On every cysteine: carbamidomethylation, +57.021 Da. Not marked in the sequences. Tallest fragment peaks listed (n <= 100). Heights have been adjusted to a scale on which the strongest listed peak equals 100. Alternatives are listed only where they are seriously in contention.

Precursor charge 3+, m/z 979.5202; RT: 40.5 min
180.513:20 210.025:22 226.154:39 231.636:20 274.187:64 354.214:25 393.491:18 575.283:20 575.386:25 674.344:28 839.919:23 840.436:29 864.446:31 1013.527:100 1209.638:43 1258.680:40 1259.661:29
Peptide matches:
1) KPQPDHILVTEPKDEPVPLEPTSDVR | highly likely, 90%
PTMs: none
Molecular formula: C130H210N34O43
Calculated mass: 2935.5291 Da
Intensity explained: 64%
Bonds covered: 7 of 25
Fragment assignments:
y(2) +VR	274.19
y(6)	674.34
y(9) +PLE	1013.53
y(11) +PV	1209.64
b(2) +KP	226.15
b(3) +Q	354.21
b(11)	1258.68
b(15)(2+)	864.45

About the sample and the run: enzyme=trypsin. Spectra from Q Exactive, fragmentation method HCD.